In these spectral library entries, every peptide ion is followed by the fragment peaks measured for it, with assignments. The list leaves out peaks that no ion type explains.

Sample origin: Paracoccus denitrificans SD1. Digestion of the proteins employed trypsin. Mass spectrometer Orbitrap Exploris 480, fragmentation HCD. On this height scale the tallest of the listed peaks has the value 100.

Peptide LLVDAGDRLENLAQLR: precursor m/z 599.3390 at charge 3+
	(159.076, 4%) int DA-CO
	(175.119, 15%) y1
	(185.165, 6%) int LV-CO
	(187.072, 9%) int DA
	(199.180, 54%) a2
	(213.160, 4%) int LV
	(215.138, 8%) int LE-CO
	(227.175, 31%) b2
	(243.133, 11%) int LE
	(487.300, 5%) y4
	(556.831, 9%) y9++
	(642.855, 12%) y11++
	(678.373, 48%) y12++
	(714.423, 2%) y6
	(727.374, 5%) y13-NH3++
	(735.887, 55%) y13++
	(776.413, 2%) y14-H2O++
	(776.909, 4%) y14-NH3++
	(777.413, 5%) y14-NH3++ iso1
	(785.420, 100%) y14++
	(841.962, 17%) y15++
ID confidence: very strong, 99%

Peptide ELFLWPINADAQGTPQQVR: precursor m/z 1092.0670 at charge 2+
	(159.092, 5%) Imm-W
	(175.119, 3%) y1
	(183.149, 3%) int PI-CO
	(211.144, 1%) int PI
	(215.139, 4%) a2
	(233.165, 2%) int LF-CO
	(243.134, 14%) b2
	(261.159, 5%) int LF
	(272.175, 1%) int LW-CO
	(274.187, 2%) y2
	(300.171, 3%) int LW
	(325.187, 2%) int PIN
	(372.191, 9%) b3-H2O
	(374.245, 2%) int LFL
	(390.202, 34%) b3
	(396.224, 2%) int PINA
	(397.224, 2%) int LWP
	(402.246, 3%) y3
	(447.238, 3%) int FLW
	(475.291, 5%) a4
	(485.276, 3%) b4-H2O
	(503.286, 13%) b4
	(511.253, 3%) int PINAD
	(582.291, 2%) int PINADA
	(610.332, 1%) y5-NH3
	(627.357, 18%) y5
	(661.370, 5%) a5
	(671.354, 4%) b5-H2O
	(689.364, 10%) b5
	(728.406, 2%) y6
	(738.880, 1%) y14-H2O++
	(739.375, 2%) y14-NH3++
	(747.886, 8%) y14++
	(785.424, 10%) y7
	(832.411, 1%) y15-NH3++
	(840.925, 10%) y15++
	(913.483, 5%) y8
	(984.521, 13%) y9
	(1099.549, 8%) y10
	(1170.584, 7%) y11
	(1284.629, 11%) y12
	(1397.712, 4%) y13
	(1476.755, 2%) y14-H2O
	(1477.743, 5%) y14-NH3
	(1494.765, 100%) y14
	(1663.825, 1%) y15-NH3
	(1680.847, 13%) y15
	(1793.937, 2%) y16
ID confidence: very strong, 99%